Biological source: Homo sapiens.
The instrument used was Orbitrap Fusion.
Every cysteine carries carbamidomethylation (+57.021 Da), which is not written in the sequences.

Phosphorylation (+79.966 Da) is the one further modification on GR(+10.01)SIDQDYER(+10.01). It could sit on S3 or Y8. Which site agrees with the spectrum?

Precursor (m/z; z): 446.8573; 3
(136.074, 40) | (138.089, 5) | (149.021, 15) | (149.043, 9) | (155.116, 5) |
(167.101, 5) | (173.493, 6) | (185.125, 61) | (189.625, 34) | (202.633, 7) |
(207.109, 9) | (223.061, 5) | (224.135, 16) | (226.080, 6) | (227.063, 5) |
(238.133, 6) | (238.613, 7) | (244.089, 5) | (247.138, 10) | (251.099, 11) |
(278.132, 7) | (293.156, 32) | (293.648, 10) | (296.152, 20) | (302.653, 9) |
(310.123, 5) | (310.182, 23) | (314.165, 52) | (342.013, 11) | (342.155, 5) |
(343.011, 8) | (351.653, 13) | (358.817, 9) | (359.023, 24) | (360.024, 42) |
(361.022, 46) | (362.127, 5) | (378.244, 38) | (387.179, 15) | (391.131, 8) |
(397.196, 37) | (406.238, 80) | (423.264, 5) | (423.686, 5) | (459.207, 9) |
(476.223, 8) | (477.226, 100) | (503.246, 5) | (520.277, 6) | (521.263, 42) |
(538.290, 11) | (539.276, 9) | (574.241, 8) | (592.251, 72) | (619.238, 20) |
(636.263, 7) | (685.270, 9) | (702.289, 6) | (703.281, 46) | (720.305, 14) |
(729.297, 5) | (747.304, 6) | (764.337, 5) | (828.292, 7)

S3 bears the modification, and the peptide is GR(+10.01)S(+79.97)IDQDYER(+10.01). The assignment to S3 agrees with y(3) at 477.226, y(4) at 592.251 and b(5) at 619.238, while the assignment to Y8 does not.

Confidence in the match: 99%
Fragment assignments: {"136.074": "imm. Y", "185.125": "y(1)", "207.109": "b(2)-NH3", "224.135": "b(2)", "244.089": "internal DQ", "293.156": "b(3)-H3PO4", "296.152": "y(2)-H2O", "310.123": "b(5)++", "314.165": "y(2)", "351.653": "y(5)-H2O++", "391.131": "b(3)", "406.238": "b(4)-H3PO4", "477.226": "y(3)", "521.263": "b(5)-H3PO4", "574.241": "y(4)-H2O", "592.251": "y(4)", "619.238": "b(5)", "703.281": "y(5)-NH3", "720.305": "y(5)"}